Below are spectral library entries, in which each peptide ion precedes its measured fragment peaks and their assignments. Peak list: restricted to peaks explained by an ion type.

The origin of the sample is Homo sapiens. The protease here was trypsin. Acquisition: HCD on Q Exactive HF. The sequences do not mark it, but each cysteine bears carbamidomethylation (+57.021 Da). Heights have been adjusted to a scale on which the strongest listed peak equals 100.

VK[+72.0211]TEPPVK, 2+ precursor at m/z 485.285
231.10 5 int(TE)
272.20 4 a2
283.17 3 b2-NH3
294.18 10 int(PPV)
300.19 21 b2
302.17 3 int(K[+72.0211]T)
328.15 3 int(TEP)
343.24 12 y3
401.24 3 b3
422.28 7 y4-H2O
426.75 4 y7-H2O++
435.75 12 y7++
440.29 100 y4
530.28 9 b4
551.32 3 y5-H2O
569.33 5 y5
609.32 4 b5-H2O
670.38 42 y6
870.49 14 y7
Match confidence: high, 90%

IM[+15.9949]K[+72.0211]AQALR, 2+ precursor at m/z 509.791
200.10 2 int(AQ)
244.17 2 int(K[+72.0211]A-CO)
261.13 18 b2
271.14 2 int(AQA)
271.18 2 y2-NH3
272.16 3 int(K[+72.0211]A)
288.20 5 y2
342.21 2 y3-NH3
348.16 7 int(M[+15.9949]K[+72.0211])
359.24 15 y3
379.73 2 y6++
384.23 1 int(AQAL)
397.24 6 b3-CH4SO
419.20 4 int(M[+15.9949]K[+72.0211]A)
421.25 15 y7-CH4SO++
443.24 2 b3-H2O
444.73 2 y7-NH3++
453.25 16 y7++
461.24 6 b3
470.27 7 y4-NH3
477.79 19 precursor-CH4SO++
487.30 26 y4
541.31 3 y5-NH3
558.34 68 y5
741.42 2 y6-NH3
758.45 100 y6
841.49 24 y7-CH4SO
905.49 16 y7
Match confidence: high, 90%